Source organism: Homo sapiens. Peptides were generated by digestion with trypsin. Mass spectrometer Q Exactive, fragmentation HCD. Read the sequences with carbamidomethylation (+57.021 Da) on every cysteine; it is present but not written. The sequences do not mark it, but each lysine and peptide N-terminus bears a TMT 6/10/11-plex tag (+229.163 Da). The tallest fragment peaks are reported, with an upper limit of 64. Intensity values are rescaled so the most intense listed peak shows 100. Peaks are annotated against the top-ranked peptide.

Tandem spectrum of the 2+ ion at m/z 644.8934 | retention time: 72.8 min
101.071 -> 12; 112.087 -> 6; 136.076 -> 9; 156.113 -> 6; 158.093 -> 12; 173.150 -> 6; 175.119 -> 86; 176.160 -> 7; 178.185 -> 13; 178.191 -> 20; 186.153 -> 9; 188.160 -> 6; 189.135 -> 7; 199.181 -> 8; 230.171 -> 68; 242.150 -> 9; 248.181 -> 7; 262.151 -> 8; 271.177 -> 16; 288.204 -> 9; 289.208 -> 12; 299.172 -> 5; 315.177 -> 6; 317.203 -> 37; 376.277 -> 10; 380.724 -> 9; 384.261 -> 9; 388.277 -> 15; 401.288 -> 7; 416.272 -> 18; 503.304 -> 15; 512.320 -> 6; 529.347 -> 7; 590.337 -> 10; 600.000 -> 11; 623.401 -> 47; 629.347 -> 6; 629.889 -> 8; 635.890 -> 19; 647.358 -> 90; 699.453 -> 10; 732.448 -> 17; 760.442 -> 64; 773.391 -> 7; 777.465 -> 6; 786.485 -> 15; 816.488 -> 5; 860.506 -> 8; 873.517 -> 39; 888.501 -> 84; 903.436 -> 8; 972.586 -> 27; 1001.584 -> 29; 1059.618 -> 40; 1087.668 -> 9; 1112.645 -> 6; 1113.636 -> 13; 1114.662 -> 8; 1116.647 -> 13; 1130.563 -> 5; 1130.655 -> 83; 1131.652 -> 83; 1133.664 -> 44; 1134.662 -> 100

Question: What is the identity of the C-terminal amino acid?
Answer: Residue: arginine (R).

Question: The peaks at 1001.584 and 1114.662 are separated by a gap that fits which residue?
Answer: The interval measures 113.078 and matches leucine or isoleucine (L/I), residue mass 113.084.

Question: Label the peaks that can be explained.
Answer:
mz,ion
101.071,immonium Q
112.087,immonium R-NH3
158.093,y1-NH3
175.119,y1
230.171,whole tag
242.150,int(IQ)
271.177,y2-NH3
288.204,y2
289.208,a1
299.172,int(GIQ)
317.203,b1
384.261,y3-NH3
388.277,a2
401.288,y3
416.272,b2
503.304,b3
512.320,y4-NH3
529.347,y4
590.337,b4
629.347,b5-H2O
635.890,precursor-H2O++
647.358,b5
699.453,y6
732.448,a6
760.442,b6
786.485,y7
860.506,a7
873.517,y8
888.501,b7
972.586,y9
1001.584,b8
1114.662,b9

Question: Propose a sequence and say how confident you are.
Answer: SVSSGIQLIR
ID confidence: firm, 99%

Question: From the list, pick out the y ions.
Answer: y1, y2, y3, y4, y6, y7, y8 and y9.

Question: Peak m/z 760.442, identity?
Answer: Assignment for m/z 760.442: b6, i.e. the first 6 residues (SVSSGI), charge 1+.

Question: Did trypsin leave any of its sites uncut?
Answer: None.